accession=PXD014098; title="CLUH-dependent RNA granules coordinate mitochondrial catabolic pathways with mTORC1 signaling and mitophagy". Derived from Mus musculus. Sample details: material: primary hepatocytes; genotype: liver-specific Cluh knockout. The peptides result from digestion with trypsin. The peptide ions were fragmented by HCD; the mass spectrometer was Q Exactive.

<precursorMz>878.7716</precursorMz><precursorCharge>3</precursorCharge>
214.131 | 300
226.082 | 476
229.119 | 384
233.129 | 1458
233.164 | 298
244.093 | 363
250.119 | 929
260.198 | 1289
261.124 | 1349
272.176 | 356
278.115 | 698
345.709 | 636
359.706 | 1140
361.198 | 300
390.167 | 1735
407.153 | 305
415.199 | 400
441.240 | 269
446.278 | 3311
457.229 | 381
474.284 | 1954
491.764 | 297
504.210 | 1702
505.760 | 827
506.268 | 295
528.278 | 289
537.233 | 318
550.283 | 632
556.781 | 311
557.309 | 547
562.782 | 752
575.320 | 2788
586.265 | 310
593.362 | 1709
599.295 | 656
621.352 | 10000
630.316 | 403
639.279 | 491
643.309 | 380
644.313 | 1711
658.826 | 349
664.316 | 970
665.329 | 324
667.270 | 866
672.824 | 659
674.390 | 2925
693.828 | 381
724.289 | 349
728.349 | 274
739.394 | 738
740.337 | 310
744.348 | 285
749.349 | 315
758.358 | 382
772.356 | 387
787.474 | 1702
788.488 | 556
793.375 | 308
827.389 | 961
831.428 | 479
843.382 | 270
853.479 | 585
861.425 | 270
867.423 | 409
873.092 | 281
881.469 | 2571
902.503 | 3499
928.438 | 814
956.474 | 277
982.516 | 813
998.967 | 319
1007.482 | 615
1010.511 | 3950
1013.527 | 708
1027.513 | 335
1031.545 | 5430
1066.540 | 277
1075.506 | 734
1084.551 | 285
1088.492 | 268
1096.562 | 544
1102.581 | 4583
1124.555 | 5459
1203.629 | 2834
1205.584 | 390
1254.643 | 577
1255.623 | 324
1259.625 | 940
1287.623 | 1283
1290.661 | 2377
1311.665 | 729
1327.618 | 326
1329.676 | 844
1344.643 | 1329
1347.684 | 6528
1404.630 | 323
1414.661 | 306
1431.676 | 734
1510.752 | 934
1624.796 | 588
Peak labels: y_2 (260.198) | y_3 (446.278) | y_4 (575.320) | y_5 (674.390) | y_6 (787.474) | y_7 (902.503) | y_8 (1031.545) | y_9 (1102.581) | y_10 (1203.629) | y_11 (1290.661) | y_12 (1347.684) | y_13 (1510.752) | y_14 (1624.796) | y_17^2+ (1007.482) | b_2 (214.131) | b_3 (361.198) | b_4 (474.284) | b_5 (621.352) | b_6^2+ (359.706) | b_7 (881.469) | b_7^2+ (441.240) | b_8 (1010.511) | b_8^2+ (505.760) | b_9 (1124.555) | b_9^2+ (562.782) | b_10 (1287.623) | b_10^2+ (644.313) | b_11 (1344.643) | b_11^2+ (672.824) | b_12 (1431.676) | y_4-18 (557.309) | y_8-18 (1013.527) | y_12-18 (1329.676) | y_17-17^2+ (998.967) | b_11-17 (1327.618) | b_11-17^2+ (664.316) | b_13-17^2+ (758.358) | b_14-18^2+ (793.375) | a_5 (593.362) | a_7 (853.479) | a_8 (982.516) | a_9 (1096.562) | a_10 (1259.625) | parent-17^3+ (873.092) | internal EN-18 (226.082) | internal DI (229.119) | internal PY-28 (233.129) | internal EN (244.093) | internal NY-28 (250.119) | internal PY (261.124) | internal NY (278.115) | internal PYE (390.167) | internal VEW (415.199) | internal EDIV (457.229) | internal PYEN (504.210) | internal FPYE (537.233) | internal PYENY (667.270)
Putative IDs:
1) GRFLFPYENYGSTAEDIVEWLK, 99%
Modified residues: none | Calculated mass: 2633.2802 Da | Mass error: +4.8 ppm | Bonds covered: 19 of 21 | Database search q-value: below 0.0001 | Protein's organism: Mus musculus | Observed mass: 2633.293 Da | Order taken from the database: G1-R2, L21-K22